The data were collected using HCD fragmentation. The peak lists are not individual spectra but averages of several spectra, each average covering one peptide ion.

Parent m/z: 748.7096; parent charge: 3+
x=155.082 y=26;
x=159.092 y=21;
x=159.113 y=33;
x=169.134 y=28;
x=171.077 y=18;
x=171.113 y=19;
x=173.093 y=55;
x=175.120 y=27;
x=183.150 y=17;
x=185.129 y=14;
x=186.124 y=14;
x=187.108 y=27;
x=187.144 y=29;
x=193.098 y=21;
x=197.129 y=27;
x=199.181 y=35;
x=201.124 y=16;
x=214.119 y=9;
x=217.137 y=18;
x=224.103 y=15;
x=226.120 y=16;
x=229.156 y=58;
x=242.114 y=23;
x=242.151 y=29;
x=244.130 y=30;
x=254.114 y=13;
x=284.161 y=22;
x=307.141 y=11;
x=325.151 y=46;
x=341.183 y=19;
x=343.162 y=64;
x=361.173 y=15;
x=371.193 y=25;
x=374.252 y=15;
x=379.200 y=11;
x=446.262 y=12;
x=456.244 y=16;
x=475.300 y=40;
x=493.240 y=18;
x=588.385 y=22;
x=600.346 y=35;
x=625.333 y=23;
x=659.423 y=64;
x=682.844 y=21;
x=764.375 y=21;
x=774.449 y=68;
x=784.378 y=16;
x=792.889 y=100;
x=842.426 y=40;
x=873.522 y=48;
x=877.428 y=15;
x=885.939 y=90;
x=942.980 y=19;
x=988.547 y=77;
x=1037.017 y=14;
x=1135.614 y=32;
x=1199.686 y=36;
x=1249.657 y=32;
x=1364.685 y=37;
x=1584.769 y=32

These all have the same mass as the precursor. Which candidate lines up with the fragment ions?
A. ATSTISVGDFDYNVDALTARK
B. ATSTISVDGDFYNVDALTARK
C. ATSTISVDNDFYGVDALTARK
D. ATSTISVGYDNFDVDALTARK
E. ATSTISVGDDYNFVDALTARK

The answer is D.

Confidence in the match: high, 99%
Matched peaks: {"b2-H2O+": 155.082, "int. SV-CO": 159.113, "b2+": 173.093, "int. AL": 185.129, "int. SV": 187.108, "int. IS": 201.124, "int. SVG-H2O": 226.120, "b3-H2O+": 242.114, "int. SVG": 244.130, "b4-H2O+": 343.162, "b4+": 361.173, "y3+": 374.252, "b5-H2O+": 456.244, "y4+": 475.300, "y5+": 588.385, "y11++": 625.333, "y6+": 659.423, "y12++": 682.844, "y13++": 764.375, "y7+": 774.449, "y14-NH3++": 784.378, "y14++": 792.889, "y15++": 842.426, "y8+": 873.522, "y16-NH3++": 877.428, "y16++": 885.939, "y9+": 988.547, "y10+": 1135.614, "y11+": 1249.657, "y12+": 1364.685, "y14+": 1584.769}